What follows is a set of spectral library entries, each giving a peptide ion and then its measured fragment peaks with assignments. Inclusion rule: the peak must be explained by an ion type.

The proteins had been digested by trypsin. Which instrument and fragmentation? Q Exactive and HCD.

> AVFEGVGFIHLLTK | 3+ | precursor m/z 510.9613
120.081; 753 = imm. F
129.102; 198 = y1-H2O
130.086; 48 = y1-NH3
143.118; 999 = a2
147.113; 92 = y1
157.097; 44 = int. GV
171.113; 325 = b2
187.071; 59 = int. EG
248.161; 128 = y2
249.123; 429 = int. FE-CO
277.118; 340 = int. FE
318.179; 37 = b3
334.139; 245 = int. FEG
361.245; 72 = y3
364.233; 36 = int. IHL
433.208; 31 = int. VFEG
464.783; 116 = y8^2
474.328; 78 = y4
514.319; 36 = y9^2
542.829; 238 = y10^2
598.345; 119 = y11-H2O^2
607.350; 105 = y11^2
611.390; 182 = y5
680.882; 90 = y12^2
724.479; 117 = y6
871.536; 64 = y7
928.560; 369 = y8
1027.628; 33 = y9
1084.648; 166 = y10
Reliability: secure